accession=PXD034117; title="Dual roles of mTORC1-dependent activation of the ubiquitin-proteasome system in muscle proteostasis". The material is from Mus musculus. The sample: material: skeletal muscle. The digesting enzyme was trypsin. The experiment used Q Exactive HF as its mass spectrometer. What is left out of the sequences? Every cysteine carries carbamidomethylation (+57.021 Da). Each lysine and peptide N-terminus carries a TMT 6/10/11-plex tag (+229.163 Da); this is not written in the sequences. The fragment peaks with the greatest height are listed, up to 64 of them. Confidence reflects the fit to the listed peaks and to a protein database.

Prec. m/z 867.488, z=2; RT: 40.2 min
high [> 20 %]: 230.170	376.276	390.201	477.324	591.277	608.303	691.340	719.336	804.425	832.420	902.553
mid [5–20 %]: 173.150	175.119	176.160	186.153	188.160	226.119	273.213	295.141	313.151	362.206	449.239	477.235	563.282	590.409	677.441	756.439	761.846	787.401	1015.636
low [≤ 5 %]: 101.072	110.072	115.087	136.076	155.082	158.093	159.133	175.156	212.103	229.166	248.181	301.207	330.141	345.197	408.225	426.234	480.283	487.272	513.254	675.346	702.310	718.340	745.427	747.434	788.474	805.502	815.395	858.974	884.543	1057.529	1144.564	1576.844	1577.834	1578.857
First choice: CSNQLPQSITK (99%)
Modifications: only the fixed ones
Monoisotopic mass: 1732.9548 Da
Protein match: Fibrillin-1 (Fbn1, Q61554)
Residues: 345-355
Organism: Mus musculus
Stretches of unproven order: none
What each peak is: imm(Q) (101.072), int PQ (226.119), intact tag (230.170), int PQS-H2O (295.141), int PQS (313.151), int SNQ (330.141), a1 (362.206), y1 (376.276), b1 (390.201), int LPQS (426.234), a2 (449.239), b2 (477.235), y2 (477.324), a3 (563.282), y3 (590.409), b3 (591.277), y4 (677.441), a4 (691.340), b4-NH3 (702.310), b4 (719.336), y5-NH3 (788.474), a5 (804.425), y5 (805.502), b5-NH3 (815.395), b5 (832.420), precursor-NH3 2+ (858.974), y6-H2O (884.543), y6 (902.553), y7 (1015.636), b7 (1057.529), b8 (1144.564)